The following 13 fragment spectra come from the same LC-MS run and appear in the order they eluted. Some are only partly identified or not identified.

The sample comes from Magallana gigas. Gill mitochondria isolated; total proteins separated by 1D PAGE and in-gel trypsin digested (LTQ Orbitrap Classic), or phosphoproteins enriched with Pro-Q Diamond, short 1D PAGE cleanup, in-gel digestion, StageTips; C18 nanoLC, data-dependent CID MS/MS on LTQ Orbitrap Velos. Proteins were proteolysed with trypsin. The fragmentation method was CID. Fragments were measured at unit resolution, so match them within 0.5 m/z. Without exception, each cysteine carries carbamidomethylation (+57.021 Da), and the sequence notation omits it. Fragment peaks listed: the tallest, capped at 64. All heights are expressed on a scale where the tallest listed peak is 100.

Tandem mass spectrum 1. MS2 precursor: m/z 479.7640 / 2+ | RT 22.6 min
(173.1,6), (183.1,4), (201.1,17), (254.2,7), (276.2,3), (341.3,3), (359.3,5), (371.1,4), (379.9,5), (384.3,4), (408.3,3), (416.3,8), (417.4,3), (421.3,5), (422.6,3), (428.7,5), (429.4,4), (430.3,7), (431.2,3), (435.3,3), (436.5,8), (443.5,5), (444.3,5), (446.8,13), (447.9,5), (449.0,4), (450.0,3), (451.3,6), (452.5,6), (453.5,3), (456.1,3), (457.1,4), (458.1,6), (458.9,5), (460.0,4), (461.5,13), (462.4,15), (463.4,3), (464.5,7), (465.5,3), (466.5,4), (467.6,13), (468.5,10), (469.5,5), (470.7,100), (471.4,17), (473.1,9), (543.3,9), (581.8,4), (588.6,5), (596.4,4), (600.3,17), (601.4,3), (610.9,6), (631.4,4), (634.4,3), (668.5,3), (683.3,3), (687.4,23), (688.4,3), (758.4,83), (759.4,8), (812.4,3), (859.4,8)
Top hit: VTASGPGLEK (0.99)
Peak identities: 173.1 (a2); 183.1 (b2-H2O); 201.1 (b2); 254.2 (b3-H2O); 276.2 (y2); 359.3 (b4); 416.3 (b5); 417.4 (b5 M+1); 470.7 (parent-H2O^2+); 543.3 (y5); 600.3 (y6); 601.4 (y6 M+1); 683.3 (b8); 687.4 (y7); 688.4 (y7 M+1); 758.4 (y8); 759.4 (y8 M+1); 812.4 (b9); 859.4 (y9)

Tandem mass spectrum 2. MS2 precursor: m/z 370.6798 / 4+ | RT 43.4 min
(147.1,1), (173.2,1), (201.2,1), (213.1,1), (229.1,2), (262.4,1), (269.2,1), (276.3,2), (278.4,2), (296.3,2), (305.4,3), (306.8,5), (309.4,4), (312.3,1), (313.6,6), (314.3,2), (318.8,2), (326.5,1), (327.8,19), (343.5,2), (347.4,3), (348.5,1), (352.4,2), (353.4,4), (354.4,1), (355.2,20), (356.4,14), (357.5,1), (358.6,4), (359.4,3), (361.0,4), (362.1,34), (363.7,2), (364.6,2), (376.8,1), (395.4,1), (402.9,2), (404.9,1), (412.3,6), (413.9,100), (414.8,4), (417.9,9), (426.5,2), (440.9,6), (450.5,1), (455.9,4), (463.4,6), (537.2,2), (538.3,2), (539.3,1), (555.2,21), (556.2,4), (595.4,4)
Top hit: IDPDNVDVYHHR (0.99)
Peak identities: 327.8 (b6^2+); 413.9 (y6^2+); 417.9 (y10^3+); 463.4 (y7^2+); 537.2 (b5-H2O); 555.2 (b5); 556.2 (b5 M+1)

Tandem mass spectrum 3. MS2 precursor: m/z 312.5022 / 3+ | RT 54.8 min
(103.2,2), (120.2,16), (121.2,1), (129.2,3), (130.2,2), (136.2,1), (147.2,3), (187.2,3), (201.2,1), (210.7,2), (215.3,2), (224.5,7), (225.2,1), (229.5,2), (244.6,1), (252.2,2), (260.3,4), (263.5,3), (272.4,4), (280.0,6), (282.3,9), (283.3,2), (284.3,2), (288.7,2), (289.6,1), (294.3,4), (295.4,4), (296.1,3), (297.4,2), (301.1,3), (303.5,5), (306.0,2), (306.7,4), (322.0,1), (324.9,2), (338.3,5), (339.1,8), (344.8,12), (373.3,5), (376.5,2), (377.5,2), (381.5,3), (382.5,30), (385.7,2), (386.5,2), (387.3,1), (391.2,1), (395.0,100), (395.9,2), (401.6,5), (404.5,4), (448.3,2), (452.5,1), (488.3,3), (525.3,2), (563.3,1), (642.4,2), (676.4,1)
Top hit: FYHDLLK (0.60)
Peak identities: 120.2 (F immonium); 129.2 (y1-H2O); 147.2 (y1); 260.3 (y2); 282.3 (b4^2+); 339.1 (b5^2+); 373.3 (y3); 395.0 (y6^2+); 488.3 (y4)

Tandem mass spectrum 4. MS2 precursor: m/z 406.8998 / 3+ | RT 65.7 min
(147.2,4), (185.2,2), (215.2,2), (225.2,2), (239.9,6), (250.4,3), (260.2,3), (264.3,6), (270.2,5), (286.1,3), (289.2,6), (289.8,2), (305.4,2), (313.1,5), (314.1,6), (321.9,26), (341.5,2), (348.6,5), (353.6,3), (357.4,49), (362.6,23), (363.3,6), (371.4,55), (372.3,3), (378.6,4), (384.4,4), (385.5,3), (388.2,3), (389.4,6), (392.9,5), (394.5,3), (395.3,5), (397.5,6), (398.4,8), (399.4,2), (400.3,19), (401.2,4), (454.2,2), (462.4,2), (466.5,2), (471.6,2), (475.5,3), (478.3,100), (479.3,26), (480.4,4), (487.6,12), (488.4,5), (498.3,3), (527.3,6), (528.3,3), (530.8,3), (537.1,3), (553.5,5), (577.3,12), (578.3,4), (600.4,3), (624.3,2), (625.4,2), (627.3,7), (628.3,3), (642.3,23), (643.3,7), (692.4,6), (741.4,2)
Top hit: LREQDVAFLK (0.99)
Peak identities: 147.2 (y1); 260.2 (y2); 270.2 (b2); 289.2 (y5^2+); 321.9 (b5^2+); 371.4 (b6^2+); 478.3 (y4); 479.3 (y4 M+1); 527.3 (b4); 528.3 (b4 M+1); 577.3 (y5); 578.3 (y5 M+1); 642.3 (b5); 643.3 (b5 M+1); 692.4 (y6); 741.4 (b6)

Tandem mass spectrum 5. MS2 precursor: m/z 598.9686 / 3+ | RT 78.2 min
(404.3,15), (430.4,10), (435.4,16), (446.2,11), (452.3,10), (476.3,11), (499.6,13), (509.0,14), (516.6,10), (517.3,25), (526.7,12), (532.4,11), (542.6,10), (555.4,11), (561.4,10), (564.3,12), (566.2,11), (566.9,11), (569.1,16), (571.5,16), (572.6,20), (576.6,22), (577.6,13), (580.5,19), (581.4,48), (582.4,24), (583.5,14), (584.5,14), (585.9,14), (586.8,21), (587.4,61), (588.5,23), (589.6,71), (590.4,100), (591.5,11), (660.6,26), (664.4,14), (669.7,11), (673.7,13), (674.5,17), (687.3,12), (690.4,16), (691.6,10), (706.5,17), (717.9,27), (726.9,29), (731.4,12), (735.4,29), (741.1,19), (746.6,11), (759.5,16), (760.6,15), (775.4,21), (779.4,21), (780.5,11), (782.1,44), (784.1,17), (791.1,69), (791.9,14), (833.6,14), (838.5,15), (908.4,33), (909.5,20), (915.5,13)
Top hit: TLKPGAM[+15.9949]TAEDFLGEAK (0.90)
Peak identities: 404.3 (y4); 509.0 (b10^2+); 517.3 (y5); 664.4 (y6); 726.9 (y14^2+); 779.4 (y7); 780.5 (y7 M+1); 782.1 (y15-H2O^2+); 791.1 (y15^2+); 908.4 (y8); 909.5 (y8 M+1)

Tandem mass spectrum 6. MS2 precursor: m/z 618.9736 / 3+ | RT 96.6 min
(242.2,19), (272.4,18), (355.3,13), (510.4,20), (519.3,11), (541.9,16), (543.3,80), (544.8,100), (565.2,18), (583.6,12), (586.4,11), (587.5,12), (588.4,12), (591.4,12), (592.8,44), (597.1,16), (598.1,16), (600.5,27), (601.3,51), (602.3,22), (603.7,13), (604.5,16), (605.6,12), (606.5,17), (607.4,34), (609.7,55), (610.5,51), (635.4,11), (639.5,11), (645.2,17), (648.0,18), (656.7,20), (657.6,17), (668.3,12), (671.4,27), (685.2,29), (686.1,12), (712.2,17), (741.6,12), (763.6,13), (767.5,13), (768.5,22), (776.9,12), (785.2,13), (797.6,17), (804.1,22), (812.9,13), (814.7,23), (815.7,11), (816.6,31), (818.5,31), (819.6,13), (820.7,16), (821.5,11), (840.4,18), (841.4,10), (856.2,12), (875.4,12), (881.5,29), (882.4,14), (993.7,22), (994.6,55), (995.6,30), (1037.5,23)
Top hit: VMVDAEQTYFQPAISR (0.90)
Peak identities: 272.4 (y5^2+); 519.3 (b9^2+); 541.9 (y9^2+); 543.3 (y5); 592.8 (b10^2+); 645.2 (b6); 648.0 (b11-H2O^2+); 671.4 (y6); 763.6 (y13^2+); 797.6 (b14^2+); 812.9 (y14^2+); 818.5 (y7); 819.6 (y7 M+1); 1037.5 (b9)

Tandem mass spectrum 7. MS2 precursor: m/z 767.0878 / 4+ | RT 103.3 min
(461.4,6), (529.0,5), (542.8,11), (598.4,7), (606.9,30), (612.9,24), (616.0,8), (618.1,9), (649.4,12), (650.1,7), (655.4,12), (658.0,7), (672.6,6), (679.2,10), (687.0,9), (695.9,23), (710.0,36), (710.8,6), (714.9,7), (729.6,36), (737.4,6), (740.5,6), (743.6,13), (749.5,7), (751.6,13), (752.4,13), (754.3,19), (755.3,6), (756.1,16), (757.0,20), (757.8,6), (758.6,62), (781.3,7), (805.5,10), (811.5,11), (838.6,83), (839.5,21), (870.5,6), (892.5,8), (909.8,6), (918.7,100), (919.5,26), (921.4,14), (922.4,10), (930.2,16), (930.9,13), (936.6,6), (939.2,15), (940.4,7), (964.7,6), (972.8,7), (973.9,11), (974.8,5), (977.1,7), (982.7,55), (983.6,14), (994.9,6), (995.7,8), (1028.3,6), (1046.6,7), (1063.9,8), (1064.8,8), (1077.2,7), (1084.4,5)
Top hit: MQNEDYGTYQCFATNDYGTSLSKPFK (0.85); or MQNEDYGTYQCFATNDYGTSISKPFK (0.05)
The sequence fits with Ile and with Leu.
Peak identities (best match): 679.2 (y12^2+); 710.0 (y18^3+); 729.6 (y13^2+); 838.6 (b7 or y15^2+); 918.7 (y16^2+); 964.7 (y9); 982.7 (y17^2+)

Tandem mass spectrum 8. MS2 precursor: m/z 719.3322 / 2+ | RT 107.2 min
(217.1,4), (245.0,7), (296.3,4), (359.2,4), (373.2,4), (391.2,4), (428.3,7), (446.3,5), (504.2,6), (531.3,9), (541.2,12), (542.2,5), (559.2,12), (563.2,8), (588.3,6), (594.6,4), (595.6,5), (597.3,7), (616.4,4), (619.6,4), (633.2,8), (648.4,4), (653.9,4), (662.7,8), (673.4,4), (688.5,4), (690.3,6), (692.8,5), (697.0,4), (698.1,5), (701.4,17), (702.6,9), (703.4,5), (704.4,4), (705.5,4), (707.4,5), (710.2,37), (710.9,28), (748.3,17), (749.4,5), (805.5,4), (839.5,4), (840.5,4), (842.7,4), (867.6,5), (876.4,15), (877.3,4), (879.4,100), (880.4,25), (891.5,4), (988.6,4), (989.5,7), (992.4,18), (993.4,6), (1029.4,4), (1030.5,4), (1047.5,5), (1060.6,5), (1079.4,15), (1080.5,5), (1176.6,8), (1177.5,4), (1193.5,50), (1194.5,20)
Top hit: IMNSIMDEIEDK (0.99)
Peak identities: 217.1 (a2); 359.2 (b3); 391.2 (y3); 428.3 (b4-H2O); 446.3 (b4); 504.2 (y4); 531.3 (a5 or y9-H2O^2+); 541.2 (b5-H2O); 559.2 (b5); 597.3 (y10^2+); 633.2 (y5); 662.7 (y11^2+); 690.3 (b6); 710.2 (parent-H2O^2+); 748.3 (y6); 749.4 (y6 M+1); 879.4 (y7); 880.4 (y7 M+1); 992.4 (y8); 993.4 (y8 M+1); 1029.4 (b9-H2O); 1030.5 (b9-NH3); 1047.5 (b9); 1079.4 (y9); 1080.5 (y9 M+1); 1176.6 (b10); 1177.5 (b10 M+1); 1193.5 (y10); 1194.5 (y10 M+1)

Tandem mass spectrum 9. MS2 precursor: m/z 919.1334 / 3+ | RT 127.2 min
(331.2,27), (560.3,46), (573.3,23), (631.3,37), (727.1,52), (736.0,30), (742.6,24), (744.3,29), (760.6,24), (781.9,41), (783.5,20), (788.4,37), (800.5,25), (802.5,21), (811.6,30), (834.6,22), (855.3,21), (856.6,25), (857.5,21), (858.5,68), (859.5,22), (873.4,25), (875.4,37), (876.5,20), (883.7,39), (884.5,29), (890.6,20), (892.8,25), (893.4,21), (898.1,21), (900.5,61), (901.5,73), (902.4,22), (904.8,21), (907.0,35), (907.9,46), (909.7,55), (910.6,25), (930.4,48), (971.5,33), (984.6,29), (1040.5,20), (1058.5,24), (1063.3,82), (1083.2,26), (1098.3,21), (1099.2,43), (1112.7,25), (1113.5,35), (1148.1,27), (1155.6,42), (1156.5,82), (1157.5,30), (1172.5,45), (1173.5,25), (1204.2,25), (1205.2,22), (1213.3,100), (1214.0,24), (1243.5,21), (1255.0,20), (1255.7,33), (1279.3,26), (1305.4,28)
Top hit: VAECLSQSPAIVQSLNSLNLADNPSK (0.99)
Peak identities: 331.2 (y3); 560.3 (y5); 573.3 (b5); 631.3 (y6); 727.1 (b14-H2O^2+); 736.0 (b14^2+); 744.3 (y7); 783.5 (b15-H2O^2+); 788.4 (b7); 800.5 (y15^2+); 858.5 (y8); 859.5 (y8 M+1); 875.4 (b8); 876.5 (b8 M+1); 892.8 (y17^2+ or b17^2+); 971.5 (y9); 984.6 (y19^2+); 1040.5 (y10-H2O); 1058.5 (y10); 1063.3 (b20^2+); 1083.2 (y21-H2O^2+); 1156.5 (b11); 1157.5 (b11 M+1); 1172.5 (y11); 1173.5 (y11 M+1); 1204.2 (b23-H2O^2+); 1213.3 (b23^2+); 1255.7 (b12); 1305.4 (b25^2+)

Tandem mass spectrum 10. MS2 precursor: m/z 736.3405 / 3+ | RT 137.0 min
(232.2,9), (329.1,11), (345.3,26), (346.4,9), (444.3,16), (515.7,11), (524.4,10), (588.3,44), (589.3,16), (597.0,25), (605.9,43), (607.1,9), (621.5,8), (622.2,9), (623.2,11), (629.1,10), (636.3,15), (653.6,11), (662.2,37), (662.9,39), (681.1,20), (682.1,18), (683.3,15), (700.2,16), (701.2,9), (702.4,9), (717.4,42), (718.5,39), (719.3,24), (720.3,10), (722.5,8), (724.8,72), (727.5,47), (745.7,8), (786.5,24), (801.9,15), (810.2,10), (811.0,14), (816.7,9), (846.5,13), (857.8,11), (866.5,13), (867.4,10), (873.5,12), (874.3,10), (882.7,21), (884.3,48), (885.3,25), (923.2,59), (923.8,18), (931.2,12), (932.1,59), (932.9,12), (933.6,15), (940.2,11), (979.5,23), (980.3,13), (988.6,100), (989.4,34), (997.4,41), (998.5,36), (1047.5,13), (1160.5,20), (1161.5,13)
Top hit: VNDFCTFLYNSEEGSVLGR (0.99)
Peak identities: 232.2 (y2); 329.1 (b3); 345.3 (y3); 444.3 (y4); 524.4 (y10^2+); 588.3 (y6); 589.3 (y6 M+1); 597.0 (y11-H2O^2+); 605.9 (y11^2+); 636.3 (b5); 662.2 (y12^2+); 717.4 (y7); 786.5 (y14^2+); 846.5 (y8); 866.5 (y15^2+); 873.5 (b15-H2O^2+); 882.7 (b15^2+); 884.3 (b7); 885.3 (b7 M+1); 923.2 (b16-H2O^2+); 932.1 (b16^2+); 933.6 (y9); 940.2 (y16^2+); 979.5 (b17-H2O^2+ or b8-H2O); 988.6 (b17^2+); 997.4 (b8 or y17^2+); 1047.5 (y10); 1160.5 (b9); 1161.5 (b9 M+1)

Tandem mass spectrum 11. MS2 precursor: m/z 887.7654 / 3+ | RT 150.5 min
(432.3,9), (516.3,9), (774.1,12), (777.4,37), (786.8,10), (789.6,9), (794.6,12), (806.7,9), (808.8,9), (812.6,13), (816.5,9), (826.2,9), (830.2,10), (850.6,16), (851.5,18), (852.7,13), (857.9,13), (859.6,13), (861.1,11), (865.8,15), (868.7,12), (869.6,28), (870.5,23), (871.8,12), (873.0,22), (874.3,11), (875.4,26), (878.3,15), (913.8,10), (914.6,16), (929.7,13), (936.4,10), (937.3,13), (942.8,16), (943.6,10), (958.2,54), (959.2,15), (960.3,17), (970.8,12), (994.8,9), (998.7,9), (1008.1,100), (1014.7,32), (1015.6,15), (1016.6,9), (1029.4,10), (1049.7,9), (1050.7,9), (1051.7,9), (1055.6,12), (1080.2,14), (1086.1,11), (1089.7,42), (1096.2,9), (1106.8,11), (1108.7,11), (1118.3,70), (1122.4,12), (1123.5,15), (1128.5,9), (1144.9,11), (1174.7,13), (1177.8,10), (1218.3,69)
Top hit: LISIGYPTDIKEFEYDPTFPCR (0.99)
Peak identities: 432.3 (y3); 777.4 (y6); 851.5 (y13^2+); 875.4 (y7-NH3); 1008.1 (y16^2+); 1055.6 (y8 or b10-H2O); 1089.7 (y17^2+); 1118.3 (y18^2+); 1174.7 (y19^2+); 1218.3 (y20^2+)

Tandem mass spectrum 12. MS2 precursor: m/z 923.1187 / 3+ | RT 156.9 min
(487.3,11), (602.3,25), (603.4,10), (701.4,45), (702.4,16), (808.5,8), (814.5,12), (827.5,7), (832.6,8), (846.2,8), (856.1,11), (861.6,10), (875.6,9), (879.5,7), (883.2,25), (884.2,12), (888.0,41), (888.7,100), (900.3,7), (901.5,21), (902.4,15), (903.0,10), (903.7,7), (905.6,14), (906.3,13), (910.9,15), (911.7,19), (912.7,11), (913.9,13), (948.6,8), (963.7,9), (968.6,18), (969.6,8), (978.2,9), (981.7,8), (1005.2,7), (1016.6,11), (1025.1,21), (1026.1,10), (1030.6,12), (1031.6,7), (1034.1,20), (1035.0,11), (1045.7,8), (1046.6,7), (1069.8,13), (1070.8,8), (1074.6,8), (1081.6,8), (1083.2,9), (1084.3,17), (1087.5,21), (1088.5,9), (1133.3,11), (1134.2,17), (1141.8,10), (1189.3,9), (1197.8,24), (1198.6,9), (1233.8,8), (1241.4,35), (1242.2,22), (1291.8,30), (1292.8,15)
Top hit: NATSQQELMSSFKDLGESLVDLAQR (0.90)
Peak identities: 487.3 (y4); 602.3 (y5); 603.4 (y5 M+1); 701.4 (y6); 702.4 (y6 M+1); 814.5 (y7); 883.2 (y16^2+); 901.5 (y8); 902.4 (y8 M+1); 948.6 (y17^2+); 968.6 (b18-H2O^2+); 1005.2 (y18^2+); 1025.1 (b19-H2O^2+); 1030.6 (y9); 1031.6 (y9 M+1); 1034.1 (b19^2+); 1069.8 (y19^2+); 1087.5 (y10); 1088.5 (y10 M+1); 1197.8 (y21^2+ or b22^2+); 1241.4 (y22^2+); 1291.8 (y23^2+)

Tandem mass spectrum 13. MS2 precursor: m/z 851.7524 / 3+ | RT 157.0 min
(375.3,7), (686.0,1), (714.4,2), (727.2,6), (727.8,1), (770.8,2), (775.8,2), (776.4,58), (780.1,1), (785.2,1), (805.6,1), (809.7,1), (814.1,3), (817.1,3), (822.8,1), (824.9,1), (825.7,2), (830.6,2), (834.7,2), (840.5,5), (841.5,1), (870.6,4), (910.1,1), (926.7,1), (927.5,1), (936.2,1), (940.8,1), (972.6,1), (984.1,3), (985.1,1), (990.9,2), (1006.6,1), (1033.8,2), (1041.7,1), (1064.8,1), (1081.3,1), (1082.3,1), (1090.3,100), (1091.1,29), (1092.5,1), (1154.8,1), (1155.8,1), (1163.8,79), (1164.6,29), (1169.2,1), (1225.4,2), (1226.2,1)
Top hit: NIFPDNIIQAGFQHLMTTYSDK (0.90)
Peak identities: 375.3 (b3); 727.2 (y19^3+); 776.4 (y20^3+); 870.6 (y15^2+); 984.1 (y17^2+); 1090.3 (y19^2+); 1163.8 (y20^2+)